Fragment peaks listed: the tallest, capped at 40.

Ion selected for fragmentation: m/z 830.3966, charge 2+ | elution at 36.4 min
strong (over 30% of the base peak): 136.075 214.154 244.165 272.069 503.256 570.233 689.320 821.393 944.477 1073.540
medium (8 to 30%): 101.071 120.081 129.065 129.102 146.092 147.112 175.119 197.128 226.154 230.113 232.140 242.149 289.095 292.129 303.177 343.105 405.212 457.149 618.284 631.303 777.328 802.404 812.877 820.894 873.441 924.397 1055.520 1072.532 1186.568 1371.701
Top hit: QC[Carbamidomethyl]ANLQAAIADAEQR selected as M+1 90%
Elemental formula: C66H111N23O25S
Share of listed intensity explained: 56%
Backbone bonds with an ion: 10 of 14
Order not fixed by the main ion series: Q1-C2, A3-L5, A12-E13
Identified fragments:
- 101.071: a1
- 175.119: y1
- 214.154: internal LQ-CO
- 242.149: internal LQ
- 272.069: b2-NH3
- 289.095: b2
- 303.177: y2
- 343.105: b3-NH3
- 457.149: b4-NH3
- 503.256: y4
- 570.233: b5-NH3
- 618.284: y5
- 689.320: y6
- 802.404: y7
- 820.894: p-H2O^2+
- 821.393: p-H2O^2+ isotope
- 873.441: y8
- 944.477: y9
- 1072.532: y10
- 1073.540: y10 isotope

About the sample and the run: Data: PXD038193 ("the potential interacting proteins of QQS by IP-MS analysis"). Derived from Arabidopsis thaliana. Recorded for this sample: material: anthers; time: flower stage 12-15; genotype: wild type; extract: anti-FLAG immunoprecipitation. Peptides were produced with trypsin as the protease. How were the spectra acquired? On LTQ, using HCD.